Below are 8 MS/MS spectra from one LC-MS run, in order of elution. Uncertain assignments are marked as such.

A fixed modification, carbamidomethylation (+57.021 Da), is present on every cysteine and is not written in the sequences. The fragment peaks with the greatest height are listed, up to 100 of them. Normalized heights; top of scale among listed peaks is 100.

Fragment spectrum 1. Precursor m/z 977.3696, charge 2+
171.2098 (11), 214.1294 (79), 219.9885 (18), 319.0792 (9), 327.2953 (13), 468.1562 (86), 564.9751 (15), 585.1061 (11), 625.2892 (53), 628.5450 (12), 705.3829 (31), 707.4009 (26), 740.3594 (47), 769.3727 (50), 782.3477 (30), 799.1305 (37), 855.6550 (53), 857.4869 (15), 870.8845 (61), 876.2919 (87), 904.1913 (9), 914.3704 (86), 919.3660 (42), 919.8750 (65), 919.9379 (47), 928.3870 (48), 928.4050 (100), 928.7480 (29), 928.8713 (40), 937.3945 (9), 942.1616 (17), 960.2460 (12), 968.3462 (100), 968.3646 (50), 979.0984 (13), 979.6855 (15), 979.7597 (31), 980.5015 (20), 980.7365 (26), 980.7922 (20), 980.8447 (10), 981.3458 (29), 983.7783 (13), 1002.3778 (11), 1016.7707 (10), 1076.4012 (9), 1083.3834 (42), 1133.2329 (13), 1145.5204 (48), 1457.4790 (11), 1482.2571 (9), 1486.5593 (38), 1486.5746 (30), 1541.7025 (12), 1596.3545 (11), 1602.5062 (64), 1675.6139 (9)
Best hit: RGSS[+79.9663]SSS[+79.9663]PEHSASSDSTK
Reliability: 20%
Runners-up: RGS[+79.9663]SSSS[+79.9663]PEHSASSDSTK (prob. 10%); RGSSSS[+79.9663]S[+79.9663]PEHSASSDSTK (prob. 5%); RGSS[+79.9663]S[+79.9663]SSPEHSASSDSTK (prob. 5%); other (prob. 60%)
Ions assigned, taking the likeliest candidate:
b2	214.1294
b4	468.1562
y8	782.3477
precursor-H3PO4^2	928.3870
precursor-H2O^2	968.3646
y11	1145.5204
y14	1486.5746
b15-NH3	1602.5062

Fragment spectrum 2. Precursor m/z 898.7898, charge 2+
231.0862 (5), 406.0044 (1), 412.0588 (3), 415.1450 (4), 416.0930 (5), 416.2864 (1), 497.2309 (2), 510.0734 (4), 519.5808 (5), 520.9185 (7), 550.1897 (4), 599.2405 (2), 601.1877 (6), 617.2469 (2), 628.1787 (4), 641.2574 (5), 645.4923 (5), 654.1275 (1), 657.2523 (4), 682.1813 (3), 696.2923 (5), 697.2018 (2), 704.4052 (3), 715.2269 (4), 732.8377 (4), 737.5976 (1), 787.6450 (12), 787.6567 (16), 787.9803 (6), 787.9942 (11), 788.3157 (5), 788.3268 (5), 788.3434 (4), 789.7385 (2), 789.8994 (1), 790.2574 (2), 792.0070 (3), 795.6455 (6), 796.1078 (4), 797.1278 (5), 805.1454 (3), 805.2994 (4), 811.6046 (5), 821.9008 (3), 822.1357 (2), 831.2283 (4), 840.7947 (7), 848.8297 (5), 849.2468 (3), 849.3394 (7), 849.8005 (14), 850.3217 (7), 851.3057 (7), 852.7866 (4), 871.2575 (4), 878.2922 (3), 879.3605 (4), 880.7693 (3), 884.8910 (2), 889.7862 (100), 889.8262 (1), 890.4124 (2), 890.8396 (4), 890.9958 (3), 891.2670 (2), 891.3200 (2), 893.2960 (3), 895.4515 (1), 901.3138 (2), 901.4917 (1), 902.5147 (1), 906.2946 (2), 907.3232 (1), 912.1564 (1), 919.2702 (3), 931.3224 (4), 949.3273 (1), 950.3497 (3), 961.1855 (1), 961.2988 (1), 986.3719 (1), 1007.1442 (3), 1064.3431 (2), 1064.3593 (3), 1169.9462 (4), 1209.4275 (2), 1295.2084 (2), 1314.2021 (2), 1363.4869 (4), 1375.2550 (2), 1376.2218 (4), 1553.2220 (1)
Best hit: EHS[+79.9663]PDSDAYNS[+79.9663]GDDK
Reliability: 85%
Runners-up: other (prob. 15%)
Mass error: +2.2 ppm | Stretches of unproven order: E1-S3, P4-S6, S11-K15
Ions assigned:
PDSD internal	415.1450
b3-H2O	416.0930
y5	601.1877
y6-H3PO4	617.2469
b5-H2O	628.1787
y6	715.2269
precursor-H3PO4^2	849.8005
y7	878.2922
precursor-H2O^2	889.7862
b8	919.2702
y8-H2O	931.3224
y8	949.3273
b9-H2O	1064.3431
y9	1064.3593
y12	1363.4869

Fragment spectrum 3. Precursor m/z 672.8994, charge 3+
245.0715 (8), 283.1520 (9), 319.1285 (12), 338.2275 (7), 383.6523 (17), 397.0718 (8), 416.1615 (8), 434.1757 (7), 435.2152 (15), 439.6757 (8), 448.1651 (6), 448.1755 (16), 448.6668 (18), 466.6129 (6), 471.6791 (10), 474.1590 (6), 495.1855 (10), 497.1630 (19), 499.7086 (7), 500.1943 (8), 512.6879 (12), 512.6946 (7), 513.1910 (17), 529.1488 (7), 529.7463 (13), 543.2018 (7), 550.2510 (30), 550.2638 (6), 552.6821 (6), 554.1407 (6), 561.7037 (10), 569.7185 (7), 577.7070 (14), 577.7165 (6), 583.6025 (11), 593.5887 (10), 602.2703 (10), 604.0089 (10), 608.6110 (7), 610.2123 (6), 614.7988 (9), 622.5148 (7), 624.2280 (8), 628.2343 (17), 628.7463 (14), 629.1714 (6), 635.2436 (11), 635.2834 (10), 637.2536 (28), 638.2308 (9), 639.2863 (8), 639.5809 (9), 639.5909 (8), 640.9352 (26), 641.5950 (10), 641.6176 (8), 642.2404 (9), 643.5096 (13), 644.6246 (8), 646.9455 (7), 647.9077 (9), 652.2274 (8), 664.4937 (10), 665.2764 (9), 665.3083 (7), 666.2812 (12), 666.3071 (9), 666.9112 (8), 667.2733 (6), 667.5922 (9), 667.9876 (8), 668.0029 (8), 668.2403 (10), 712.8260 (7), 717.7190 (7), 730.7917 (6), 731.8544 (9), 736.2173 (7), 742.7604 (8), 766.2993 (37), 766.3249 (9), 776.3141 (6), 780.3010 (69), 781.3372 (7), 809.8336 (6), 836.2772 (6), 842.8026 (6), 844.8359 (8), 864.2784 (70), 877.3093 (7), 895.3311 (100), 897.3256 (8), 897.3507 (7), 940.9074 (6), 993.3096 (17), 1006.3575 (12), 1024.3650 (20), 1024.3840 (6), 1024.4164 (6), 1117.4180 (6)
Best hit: HS[+79.9663]LDSDEEEDDDDGGSSK
Reliability: 60%
Runners-up: HSLDS[+79.9663]DEEEDDDDGGSSK (prob. 40%)
Ions assigned, taking the likeliest candidate:
b6-H3PO4^2	319.1285
b7-H3PO4^2	383.6523
y5	435.2152
y9^2	448.1651
b8-H3PO4^2	448.1755
b8^2	497.1630
y10^2	512.6879
b9-H3PO4^2	512.6946
y6	550.2510
b9-H2O^2	552.6821
b6-H3PO4	637.2536
y7	665.2764
y14^2	742.7604
b7-H3PO4	766.2993
y8	780.3010
a7	836.2772
b7	864.2784
y9-H2O	877.3093
y9	895.3311
b8	993.3096
y10-H2O	1006.3575
y10	1024.3650
b9-H3PO4	1024.3840

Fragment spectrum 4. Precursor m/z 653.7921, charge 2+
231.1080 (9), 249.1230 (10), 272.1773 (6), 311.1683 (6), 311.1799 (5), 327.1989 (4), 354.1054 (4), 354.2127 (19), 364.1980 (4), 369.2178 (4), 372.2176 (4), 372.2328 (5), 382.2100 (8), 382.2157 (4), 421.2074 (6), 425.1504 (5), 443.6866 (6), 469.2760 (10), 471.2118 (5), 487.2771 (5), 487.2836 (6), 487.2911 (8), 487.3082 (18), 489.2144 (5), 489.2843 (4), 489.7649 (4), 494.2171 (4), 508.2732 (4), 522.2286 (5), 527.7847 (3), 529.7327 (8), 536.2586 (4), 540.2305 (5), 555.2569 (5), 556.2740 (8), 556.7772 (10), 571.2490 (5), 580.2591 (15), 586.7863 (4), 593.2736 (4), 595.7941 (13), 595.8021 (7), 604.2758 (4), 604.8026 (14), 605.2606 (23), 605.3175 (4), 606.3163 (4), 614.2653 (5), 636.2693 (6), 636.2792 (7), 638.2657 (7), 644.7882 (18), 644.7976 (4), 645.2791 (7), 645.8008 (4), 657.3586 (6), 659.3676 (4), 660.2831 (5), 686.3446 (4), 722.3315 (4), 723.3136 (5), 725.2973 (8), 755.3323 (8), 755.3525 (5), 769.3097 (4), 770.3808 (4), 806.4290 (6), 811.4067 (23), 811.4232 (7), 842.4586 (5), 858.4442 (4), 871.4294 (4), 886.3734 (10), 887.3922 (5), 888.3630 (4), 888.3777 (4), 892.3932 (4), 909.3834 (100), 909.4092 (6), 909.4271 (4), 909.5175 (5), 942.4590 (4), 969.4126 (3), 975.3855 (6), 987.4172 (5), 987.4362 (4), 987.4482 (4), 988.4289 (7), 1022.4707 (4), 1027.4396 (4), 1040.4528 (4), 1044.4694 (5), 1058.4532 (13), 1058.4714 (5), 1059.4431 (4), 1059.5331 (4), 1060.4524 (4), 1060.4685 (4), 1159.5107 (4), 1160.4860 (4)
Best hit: FTATMST[+79.9663]PDKK
Reliability: 55%
Runners-up: FTATMS[+79.9663]TPDKK (prob. 40%)
Ions assigned, taking the likeliest candidate:
b2	249.1230
y3-H2O	372.2176
b4	421.2074
y7^2	443.6866
y4-H2O	469.2760
y4	487.2911
y8^2	494.2171
y9^2	529.7327
y10-H2O^2	571.2490
y10^2	580.2591
precursor-H3PO4^2	604.8026
precursor-H2O^2	644.7882
precursor-NH3^2	645.2791
y6-H3PO4	657.3586
b7-H3PO4	722.3315
y6	755.3323
y7	886.3734
y8-H2O	969.4126
y8	987.4172
y9-H2O	1040.4528
y9	1058.4532
y10	1159.5107
b10	1160.4860

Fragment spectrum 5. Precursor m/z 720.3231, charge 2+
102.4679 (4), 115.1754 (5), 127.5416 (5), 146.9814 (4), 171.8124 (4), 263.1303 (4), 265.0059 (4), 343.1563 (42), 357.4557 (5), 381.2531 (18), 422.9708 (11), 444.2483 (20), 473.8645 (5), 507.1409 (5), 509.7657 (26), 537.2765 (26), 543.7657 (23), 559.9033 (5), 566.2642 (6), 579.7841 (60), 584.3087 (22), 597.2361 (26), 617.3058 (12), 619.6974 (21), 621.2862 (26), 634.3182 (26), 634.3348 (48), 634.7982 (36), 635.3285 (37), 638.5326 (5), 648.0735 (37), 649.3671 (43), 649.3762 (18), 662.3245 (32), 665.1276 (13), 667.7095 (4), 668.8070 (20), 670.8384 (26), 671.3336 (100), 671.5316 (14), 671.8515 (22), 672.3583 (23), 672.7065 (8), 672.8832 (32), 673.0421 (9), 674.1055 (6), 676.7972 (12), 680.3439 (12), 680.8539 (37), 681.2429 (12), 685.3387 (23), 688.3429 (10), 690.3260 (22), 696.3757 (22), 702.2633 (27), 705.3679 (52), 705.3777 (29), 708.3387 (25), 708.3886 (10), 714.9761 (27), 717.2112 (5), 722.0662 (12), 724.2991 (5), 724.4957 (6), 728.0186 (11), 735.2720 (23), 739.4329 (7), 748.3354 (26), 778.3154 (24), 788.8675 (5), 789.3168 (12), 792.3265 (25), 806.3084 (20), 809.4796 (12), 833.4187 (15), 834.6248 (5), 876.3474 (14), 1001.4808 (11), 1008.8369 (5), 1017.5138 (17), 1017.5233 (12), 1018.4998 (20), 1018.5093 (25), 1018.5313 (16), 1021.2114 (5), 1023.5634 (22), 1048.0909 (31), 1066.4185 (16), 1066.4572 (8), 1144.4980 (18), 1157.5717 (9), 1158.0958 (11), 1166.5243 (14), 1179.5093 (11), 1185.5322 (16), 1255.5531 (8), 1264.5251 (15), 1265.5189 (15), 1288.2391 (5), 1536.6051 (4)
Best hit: SPAS[+79.9663]PSQAPYAQR
Reliability: 95%
Mass error: +5.2 ppm | Stretches of unproven order: A3-S4, P5-S6, A11-Q12
Ions assigned:
y4	537.2765
y10-H3PO4^2	543.7657
y5-NH3	617.3058
y5	634.3348
precursor-H3PO4^2	671.3336
y12^2	676.7972
y6-NH3	688.3429
y6	705.3679
b8-H3PO4	708.3387
b7	735.2720
a8	778.3154
b8	806.3084
y7	833.4187
y9	1017.5138
b10	1066.4185
y11-H3PO4	1157.5717
y11	1255.5531
b12	1265.5189

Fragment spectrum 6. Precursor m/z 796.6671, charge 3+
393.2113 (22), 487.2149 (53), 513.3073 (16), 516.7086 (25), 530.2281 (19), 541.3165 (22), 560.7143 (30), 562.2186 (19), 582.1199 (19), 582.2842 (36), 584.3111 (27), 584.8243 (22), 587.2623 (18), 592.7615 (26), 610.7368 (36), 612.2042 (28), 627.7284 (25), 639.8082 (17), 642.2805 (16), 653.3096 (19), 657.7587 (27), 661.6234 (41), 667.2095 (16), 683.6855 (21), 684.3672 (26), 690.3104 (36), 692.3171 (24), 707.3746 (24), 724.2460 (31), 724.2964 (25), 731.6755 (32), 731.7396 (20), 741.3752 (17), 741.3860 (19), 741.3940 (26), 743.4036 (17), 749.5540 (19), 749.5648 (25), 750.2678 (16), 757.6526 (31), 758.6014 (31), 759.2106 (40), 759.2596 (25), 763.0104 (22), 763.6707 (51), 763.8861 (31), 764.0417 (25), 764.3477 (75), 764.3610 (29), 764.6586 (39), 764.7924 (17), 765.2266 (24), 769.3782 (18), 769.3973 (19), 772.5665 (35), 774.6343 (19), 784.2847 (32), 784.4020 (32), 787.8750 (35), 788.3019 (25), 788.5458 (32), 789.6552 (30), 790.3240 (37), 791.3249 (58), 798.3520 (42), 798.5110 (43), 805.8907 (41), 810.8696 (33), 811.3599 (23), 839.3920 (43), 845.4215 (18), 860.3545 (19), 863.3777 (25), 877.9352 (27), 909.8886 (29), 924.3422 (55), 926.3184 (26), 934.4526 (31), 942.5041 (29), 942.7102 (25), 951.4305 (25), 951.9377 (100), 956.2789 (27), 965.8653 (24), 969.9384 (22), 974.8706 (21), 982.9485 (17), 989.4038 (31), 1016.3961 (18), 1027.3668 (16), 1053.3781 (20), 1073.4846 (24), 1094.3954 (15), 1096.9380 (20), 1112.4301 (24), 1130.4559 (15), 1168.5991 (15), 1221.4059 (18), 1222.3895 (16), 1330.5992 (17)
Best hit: AFCS[+79.9663]HRSNT[+79.9663]PESIAETPPAR
Reliability: 45%
Runners-up: AFCSHRS[+79.9663]NT[+79.9663]PESIAETPPAR (prob. 20%); AFCS[+79.9663]HRS[+79.9663]NTPESIAETPPAR (prob. 20%)
Ions assigned, taking the likeliest candidate:
y5	541.3165
b9-H3PO4^2	562.2186
y11^2	584.3111
b10-H3PO4^2	610.7368
b11^2	724.2460
y7	741.3860
b12-NH3^2	759.2596
b15^2	924.3422
b7	926.3184
b16-H2O^2	965.8653
b16^2	974.8706
b9	1221.4059
y12-H2O	1330.5992

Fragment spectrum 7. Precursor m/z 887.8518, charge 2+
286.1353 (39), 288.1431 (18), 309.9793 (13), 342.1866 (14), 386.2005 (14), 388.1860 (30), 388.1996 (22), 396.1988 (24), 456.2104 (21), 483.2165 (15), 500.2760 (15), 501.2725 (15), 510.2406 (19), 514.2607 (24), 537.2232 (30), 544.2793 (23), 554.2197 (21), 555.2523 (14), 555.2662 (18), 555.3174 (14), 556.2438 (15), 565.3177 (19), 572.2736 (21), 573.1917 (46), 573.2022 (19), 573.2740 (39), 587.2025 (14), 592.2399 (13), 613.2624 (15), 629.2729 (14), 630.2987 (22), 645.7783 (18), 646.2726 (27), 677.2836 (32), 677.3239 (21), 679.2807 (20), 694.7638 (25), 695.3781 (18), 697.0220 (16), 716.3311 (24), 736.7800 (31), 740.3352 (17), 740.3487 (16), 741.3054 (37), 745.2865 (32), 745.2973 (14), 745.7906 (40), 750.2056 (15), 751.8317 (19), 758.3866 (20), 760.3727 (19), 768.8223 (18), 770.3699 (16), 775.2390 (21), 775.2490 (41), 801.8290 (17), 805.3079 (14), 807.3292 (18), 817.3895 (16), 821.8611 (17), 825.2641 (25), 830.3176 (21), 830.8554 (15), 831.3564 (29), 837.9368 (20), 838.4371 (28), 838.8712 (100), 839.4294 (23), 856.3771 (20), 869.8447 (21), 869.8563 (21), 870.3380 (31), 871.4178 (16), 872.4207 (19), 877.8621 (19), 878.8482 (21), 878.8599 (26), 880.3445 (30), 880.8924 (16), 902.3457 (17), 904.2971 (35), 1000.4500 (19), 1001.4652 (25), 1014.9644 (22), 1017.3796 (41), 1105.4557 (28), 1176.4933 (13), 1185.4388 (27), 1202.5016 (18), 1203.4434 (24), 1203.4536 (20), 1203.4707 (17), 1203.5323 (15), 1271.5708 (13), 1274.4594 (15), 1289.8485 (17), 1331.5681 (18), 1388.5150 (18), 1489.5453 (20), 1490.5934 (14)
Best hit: DGLTNAGELESDSGS[+79.9663]DK
Reliability: 70%
Runners-up: DGLTNAGELESDS[+79.9663]GSDK (prob. 25%)
Ions assigned, taking the likeliest candidate:
b3	286.1353
GLTN internal	386.2005
y4-H3PO4	388.1860
b5-H2O	483.2165
b6	572.2736
y5	573.1917
y13-H3PO4^2	645.7783
y7-H3PO4	677.2836
y13^2	694.7638
y14-NH3^2	736.7800
b8-H2O	740.3352
b8-NH3	741.3054
y14^2	745.2865
y14^2 isotope	745.7906
y7	775.2490
y15^2	801.8290
precursor-H3PO4^2	838.8712
b9	871.4178
precursor-H2O^2	878.8482
y8	904.2971
b10	1000.4500
y9	1017.3796
y11-H3PO4	1105.4557
y12-H3PO4	1176.4933
y11-H2O	1185.4388
b12	1202.5016
y11	1203.4434
y12	1274.4594
y13	1388.5150
y14	1489.5453

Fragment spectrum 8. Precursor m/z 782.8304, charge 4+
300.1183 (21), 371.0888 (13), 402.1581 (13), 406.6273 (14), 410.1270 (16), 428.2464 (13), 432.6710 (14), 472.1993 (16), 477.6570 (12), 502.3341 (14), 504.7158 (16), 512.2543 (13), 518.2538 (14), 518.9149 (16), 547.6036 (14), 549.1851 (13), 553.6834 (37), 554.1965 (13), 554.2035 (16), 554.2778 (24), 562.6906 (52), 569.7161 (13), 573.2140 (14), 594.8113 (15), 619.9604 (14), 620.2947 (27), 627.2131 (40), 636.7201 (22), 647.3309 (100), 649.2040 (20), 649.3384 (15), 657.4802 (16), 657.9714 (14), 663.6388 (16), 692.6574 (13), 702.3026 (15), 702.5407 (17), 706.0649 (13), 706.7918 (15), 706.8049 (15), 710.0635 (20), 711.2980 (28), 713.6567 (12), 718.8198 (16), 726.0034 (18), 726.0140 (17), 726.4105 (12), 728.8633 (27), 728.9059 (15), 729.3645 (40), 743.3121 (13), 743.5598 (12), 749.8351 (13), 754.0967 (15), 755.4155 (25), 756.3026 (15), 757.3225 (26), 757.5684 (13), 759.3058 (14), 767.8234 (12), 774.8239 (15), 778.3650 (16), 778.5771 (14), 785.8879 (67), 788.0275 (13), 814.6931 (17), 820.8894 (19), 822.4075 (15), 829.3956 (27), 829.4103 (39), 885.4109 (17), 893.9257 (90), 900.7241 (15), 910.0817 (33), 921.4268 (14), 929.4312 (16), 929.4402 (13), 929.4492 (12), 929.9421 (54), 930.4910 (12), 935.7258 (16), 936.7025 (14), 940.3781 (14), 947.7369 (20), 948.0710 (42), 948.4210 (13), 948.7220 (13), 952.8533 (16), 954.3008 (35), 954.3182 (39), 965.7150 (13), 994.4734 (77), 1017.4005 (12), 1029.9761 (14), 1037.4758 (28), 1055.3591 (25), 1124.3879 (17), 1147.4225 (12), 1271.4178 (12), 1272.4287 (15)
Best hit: GTEPS[+79.9663]TDGETSEAESNYSVSEHHDTILR
Reliability: 45%
Runners-up: GT[+79.9663]EPSTDGETSEAESNYSVSEHHDTILR (prob. 20%); GTEPST[+79.9663]DGETSEAESNYSVSEHHDTILR (prob. 20%); GTEPSTDGET[+79.9663]SEAESNYSVSEHHDTILR (prob. 5%)
Ions assigned, taking the likeliest candidate:
y4	502.3341
y9^2	554.2778
y10-H2O^2	594.8113
y16^3	619.9604
y16^3 isotope	620.2947
y11^2	647.3309
y12^2	728.8633
y12^2 isotope	729.3645
y26^4	743.3121
y26^4 isotope	743.5598
precursor-NH3^4	778.5771
y13^2	785.8879
y14-NH3^2	820.8894
y14^2	829.3956
y15-NH3^2	885.4109
y15^2	893.9257
y16^2	929.4402
y25^3	947.7369
y25^3 isotope	948.0710
b9	954.3008
y18^2	1037.4758
b10	1055.3591
b11-H2O	1124.3879
b12	1271.4178
b12 isotope	1272.4287

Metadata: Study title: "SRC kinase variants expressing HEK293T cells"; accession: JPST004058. This sample is of Homo sapiens origin. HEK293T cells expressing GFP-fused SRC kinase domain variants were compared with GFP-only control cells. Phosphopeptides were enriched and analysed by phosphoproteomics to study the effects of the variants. The sample: strain: HEK293T; material: cell lysate; extract: TiO2 phosphopeptide enrichment; genotype: GFP only (control). Digestion protease: trypsin.